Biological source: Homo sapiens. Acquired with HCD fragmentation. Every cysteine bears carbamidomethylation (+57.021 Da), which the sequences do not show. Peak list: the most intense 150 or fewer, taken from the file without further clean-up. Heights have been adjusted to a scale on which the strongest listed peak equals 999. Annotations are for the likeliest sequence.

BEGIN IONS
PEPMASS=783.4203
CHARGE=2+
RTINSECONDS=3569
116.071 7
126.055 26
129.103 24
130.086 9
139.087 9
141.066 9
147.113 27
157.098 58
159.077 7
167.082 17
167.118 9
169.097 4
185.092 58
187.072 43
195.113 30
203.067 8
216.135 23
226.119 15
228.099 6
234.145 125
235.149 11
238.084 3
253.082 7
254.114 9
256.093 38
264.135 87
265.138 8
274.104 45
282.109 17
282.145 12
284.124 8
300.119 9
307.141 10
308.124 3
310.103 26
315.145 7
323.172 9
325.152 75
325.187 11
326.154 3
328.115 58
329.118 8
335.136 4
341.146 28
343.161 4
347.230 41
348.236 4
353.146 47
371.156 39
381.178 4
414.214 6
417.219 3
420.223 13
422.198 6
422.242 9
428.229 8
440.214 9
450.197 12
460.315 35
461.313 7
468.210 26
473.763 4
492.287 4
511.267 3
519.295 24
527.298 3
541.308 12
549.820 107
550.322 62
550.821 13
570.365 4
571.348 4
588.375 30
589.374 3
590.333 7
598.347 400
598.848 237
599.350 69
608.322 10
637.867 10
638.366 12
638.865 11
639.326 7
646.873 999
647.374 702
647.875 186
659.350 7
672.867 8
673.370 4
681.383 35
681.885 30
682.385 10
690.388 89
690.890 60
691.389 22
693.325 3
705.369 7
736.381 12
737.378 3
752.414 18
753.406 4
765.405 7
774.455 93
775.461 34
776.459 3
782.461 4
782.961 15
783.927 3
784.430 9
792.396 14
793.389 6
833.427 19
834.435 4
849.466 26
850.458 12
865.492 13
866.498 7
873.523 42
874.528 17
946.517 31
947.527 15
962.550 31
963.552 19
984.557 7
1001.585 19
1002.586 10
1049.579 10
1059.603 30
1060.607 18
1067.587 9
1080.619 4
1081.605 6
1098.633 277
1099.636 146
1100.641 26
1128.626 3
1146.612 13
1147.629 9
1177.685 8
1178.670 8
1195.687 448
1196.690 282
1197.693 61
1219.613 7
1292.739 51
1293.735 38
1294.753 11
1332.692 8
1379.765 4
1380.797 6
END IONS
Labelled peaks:
147.11 → y1 +K
234.15 → y2 +S
347.23 → y3 +I
460.32 → y4 +L
588.38 → y5 +Q
774.46 → y6 +W
873.52 → y7 +V
1001.59 → y8 +Q
1098.63 → y9 +P
549.82 → y9(2+)
1195.69 → y10 +P
598.35 → y10(2+)
1292.74 → y11 +P
646.87 → y11(2+)
1379.77 → y12 +S
690.39 → y12(2+)
187.07 → b2 +AD
274.10 → b3 +S
371.16 → b4 +P
468.21 → b5 +P
693.33 → b7 +PQ
792.40 → b8 +V
1219.61 → b11 +WQL
1332.69 → b12 +I
129.10 → y1-18
130.09 → y1-17
216.14 → y2-18
570.37 → y5-18
571.35 → y5-17
984.56 → y8-17
492.29 → y8-18(2+)
1080.62 → y9-18
1081.61 → y9-17
541.31 → y9-17(2+)
1177.69 → y10-18
1178.67 → y10-17
637.87 → y11-18(2+)
638.37 → y11-17(2+)
681.38 → y12-18(2+)
256.09 → b3-18
353.15 → b4-18
450.20 → b5-18
159.08 → a2
343.16 → a4
440.21 → a5
157.10 → internal SP-28
167.08 → internal SP-18
167.12 → internal PP-28
185.09 → internal SP
195.11 → internal PP
203.07 → internal DS
226.12 → internal PQ
264.14 → internal SPP-18
282.11 → internal DSP-18
282.15 → internal SPP
300.12 → internal DSP
315.15 → internal WQ
323.17 → internal PPQ
325.19 → internal PQV
414.21 → internal QVW
420.22 → internal PPPQ
422.24 → internal PPQV
428.23 → internal WQL
511.27 → internal PQVW
519.30 → internal PPPQV
527.30 → internal VWQL
608.32 → internal PPQVW
639.33 → internal PQVWQ
705.37 → internal PPPQVW
736.38 → internal PPQVWQ
752.41 → internal PQVWQL
235.15 → y2 isotope
265.14 → internal SPP-18 isotope
348.24 → y3 isotope
550.32 → y9(2+) isotope
550.82 → y9(2+) 2nd isotope
589.37 → y5 isotope
598.85 → y10(2+) isotope
599.35 → y10(2+) 2nd isotope
638.87 → y11-17(2+) isotope
647.37 → y11(2+) isotope
647.88 → y11(2+) 2nd isotope
681.89 → y12-18(2+) isotope
682.39 → y12-18(2+) 2nd isotope
690.89 → y12(2+) isotope
691.39 → y12(2+) 2nd isotope
737.38 → internal PPQVWQ isotope
775.46 → y6 isotope
776.46 → y6 2nd isotope
874.53 → y7 isotope
1002.59 → y8 isotope
1099.64 → y9 isotope
1100.64 → y9 2nd isotope
1196.69 → y10 isotope
1197.69 → y10 2nd isotope
1293.74 → y11 isotope
ID: ADSPPPQVWQLISK
ID confidence: 0.99
Other possibilities: none
Modified residues: none
Calculated mass: 1564.8249 Da
Matched intensity: 89%
Bond coverage: 12 of 13
Protein's organism: Homo sapiens
Precursor neutral mass: 1564.826 Da
Order taken from the database: A1-D2